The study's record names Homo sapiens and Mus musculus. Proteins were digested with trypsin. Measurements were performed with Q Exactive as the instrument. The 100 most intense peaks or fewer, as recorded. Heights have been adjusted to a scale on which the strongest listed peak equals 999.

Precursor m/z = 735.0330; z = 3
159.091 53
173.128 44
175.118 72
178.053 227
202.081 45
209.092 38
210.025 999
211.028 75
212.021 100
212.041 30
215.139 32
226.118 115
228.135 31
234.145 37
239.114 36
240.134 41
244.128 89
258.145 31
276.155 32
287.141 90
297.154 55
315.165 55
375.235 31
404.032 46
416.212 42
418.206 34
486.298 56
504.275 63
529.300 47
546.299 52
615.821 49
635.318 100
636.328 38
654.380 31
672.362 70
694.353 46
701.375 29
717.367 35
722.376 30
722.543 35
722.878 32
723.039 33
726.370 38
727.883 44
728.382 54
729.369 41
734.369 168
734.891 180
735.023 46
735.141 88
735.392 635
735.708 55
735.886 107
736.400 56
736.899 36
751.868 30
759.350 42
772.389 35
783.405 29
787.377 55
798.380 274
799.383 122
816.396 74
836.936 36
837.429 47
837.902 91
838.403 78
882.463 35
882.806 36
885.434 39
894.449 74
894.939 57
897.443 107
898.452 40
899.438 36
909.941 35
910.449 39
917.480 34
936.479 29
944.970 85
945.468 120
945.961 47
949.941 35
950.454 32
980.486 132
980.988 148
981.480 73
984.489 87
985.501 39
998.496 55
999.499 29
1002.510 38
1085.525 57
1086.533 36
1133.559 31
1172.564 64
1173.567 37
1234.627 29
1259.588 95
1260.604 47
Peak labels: 175.118 y1 +R | 375.235 y3 +LS | 504.275 y4 +E | 635.318 y5 +M | 798.380 y6 +Y | 897.443 y7 +V | 998.496 y8 +T | 1085.525 y9 +S | 1172.564 y10 +S | 1259.588 y11 +S | 694.353 y12^2 +K | 751.868 y13^2 +D | 787.377 y14^2 +A | 837.902 y15^2 +T | 894.449 y16^2 +L | 944.970 y17^2 +T | 980.486 y18^2 +A | 244.128 b2 +DK | 315.165 b3 +A | 416.212 b4 +T | 529.300 b5 +L | 701.375 b7 +TA | 816.396 b8 +D | 885.434 y16-H2O^2 | 226.118 b2-H2O | 297.154 b3-H2O | 729.369 precursor-NH3^3 | 799.383 y6 iso1 | 838.403 y15^2 iso1 | 898.452 y7 iso1 | 945.468 y17^2 iso1 | 980.988 y18^2 iso1 | 999.499 y8 iso1 | 1086.533 y9 iso1 | 1173.567 y10 iso1
Rank 1: DKATLTADKSSSTVYMELSR [firm, 99%]
Modified residues: none
Formula: C92H155N25O35S
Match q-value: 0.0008
Precursor neutral mass: 2202.077 Da
Residues the ladder does not order: D1-K2, L18-S19